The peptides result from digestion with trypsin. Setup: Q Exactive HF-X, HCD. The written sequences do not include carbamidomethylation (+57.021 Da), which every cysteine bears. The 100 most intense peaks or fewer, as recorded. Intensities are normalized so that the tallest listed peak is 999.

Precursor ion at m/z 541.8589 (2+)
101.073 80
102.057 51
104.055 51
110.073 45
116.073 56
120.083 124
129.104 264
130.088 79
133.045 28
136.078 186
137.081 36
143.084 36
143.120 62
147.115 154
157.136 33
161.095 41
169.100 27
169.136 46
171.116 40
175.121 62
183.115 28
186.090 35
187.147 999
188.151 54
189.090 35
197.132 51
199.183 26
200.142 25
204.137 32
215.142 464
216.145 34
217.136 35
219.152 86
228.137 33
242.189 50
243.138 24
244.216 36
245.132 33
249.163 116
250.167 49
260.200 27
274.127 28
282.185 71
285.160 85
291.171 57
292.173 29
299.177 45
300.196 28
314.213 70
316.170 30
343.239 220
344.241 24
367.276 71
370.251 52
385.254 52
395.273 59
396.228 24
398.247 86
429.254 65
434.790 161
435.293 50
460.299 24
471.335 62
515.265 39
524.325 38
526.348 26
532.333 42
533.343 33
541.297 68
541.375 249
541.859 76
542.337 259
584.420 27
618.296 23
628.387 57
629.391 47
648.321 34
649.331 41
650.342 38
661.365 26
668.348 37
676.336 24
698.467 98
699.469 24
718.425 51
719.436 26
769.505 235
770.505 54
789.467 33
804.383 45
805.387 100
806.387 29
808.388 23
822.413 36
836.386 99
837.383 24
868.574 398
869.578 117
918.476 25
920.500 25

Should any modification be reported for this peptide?
No.

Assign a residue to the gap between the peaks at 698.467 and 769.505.
Gap 71.038: alanine (A), residue mass 71.037.

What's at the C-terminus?
Lysine, symbol K.

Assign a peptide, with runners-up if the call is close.
TIVANLKPVK (high, 99%)

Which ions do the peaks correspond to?
147.115 y1
343.239 y3
471.335 y4
584.420 y5
698.467 y6
769.505 y7
385.254 y7++
868.574 y8
434.790 y8++
215.142 b2
314.213 b3
129.104 y1-H2O
130.088 y1-NH3
197.132 b2-H2O
187.147 a2
541.859 p++
143.120 int(VA-CO)
171.116 int(VA)
186.090 int(AN)
200.142 int(NL-CO)
228.137 int(NL)
242.189 int(LK)
285.160 int(VAN)
299.177 int(ANL)
398.247 int(IVAN)
188.151 a2 M+1
216.145 b2 M+1
344.241 y3 M+1
435.293 y8++ M+1
699.469 y6 M+1
770.505 y7 M+1
869.578 y8 M+1

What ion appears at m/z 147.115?
It is y1 at m/z 147.115: the last residue (K), charge 1+.

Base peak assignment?
m/z 187.147 is labelled a2, which refers to the first 2 residues (TI), charge 1+, minus CO.

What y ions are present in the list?
y1, y3, y4, y5, y6, y7 and y8.